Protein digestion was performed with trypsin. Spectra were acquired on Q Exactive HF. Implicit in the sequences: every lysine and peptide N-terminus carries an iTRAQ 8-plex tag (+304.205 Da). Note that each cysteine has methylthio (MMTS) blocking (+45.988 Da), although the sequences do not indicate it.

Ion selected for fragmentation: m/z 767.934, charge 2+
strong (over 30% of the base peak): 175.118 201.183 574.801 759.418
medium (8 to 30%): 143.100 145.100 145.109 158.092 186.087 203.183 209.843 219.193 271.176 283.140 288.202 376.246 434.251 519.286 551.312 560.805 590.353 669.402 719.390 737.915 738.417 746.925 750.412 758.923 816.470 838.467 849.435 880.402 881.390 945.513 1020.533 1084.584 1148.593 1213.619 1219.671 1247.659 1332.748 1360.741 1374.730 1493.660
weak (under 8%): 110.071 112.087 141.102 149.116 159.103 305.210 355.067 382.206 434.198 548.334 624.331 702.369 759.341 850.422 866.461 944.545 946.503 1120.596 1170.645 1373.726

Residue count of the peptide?
The peptide is 10 residues long.

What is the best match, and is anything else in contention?
EREFPGQVLR (99%)

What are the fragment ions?
112.087 = immonium R-NH3, 158.092 = y1-NH3, 175.118 = y1, 186.087 = internal GQ, 271.176 = y2-NH3, 283.140 = internal PGQ, 288.202 = y2, 305.210 = intact tag, 382.206 = internal PGQV, 434.251 = b1, 551.312 = y9²⁺, 574.801 = b7²⁺, 590.353 = b2, 624.331 = b8²⁺, 669.402 = y6, 702.369 = b3-NH3, 719.390 = b3, 758.923 = precursor-H2O²⁺, 759.418 = precursor-NH3²⁺, 816.470 = y7, 838.467 = a4, 849.435 = b4-NH3, 866.461 = b4, 945.513 = y8, 946.503 = b5-NH3, 1020.533 = b6, 1084.584 = y9-NH3, 1120.596 = a7, 1148.593 = b7, 1219.671 = a8, 1247.659 = b8, 1332.748 = a9, 1360.741 = b9

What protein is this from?
Oxygen-evolving enhancer protein 2, chloroplastic (PSBP, Q00434), residues 112 to 121; the same sequence is also encoded elsewhere (other genes: 5).

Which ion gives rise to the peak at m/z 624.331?
The peak at m/z 624.331 belongs to b8²⁺, i.e. the first 8 residues (EREFPGQV), charge 2+.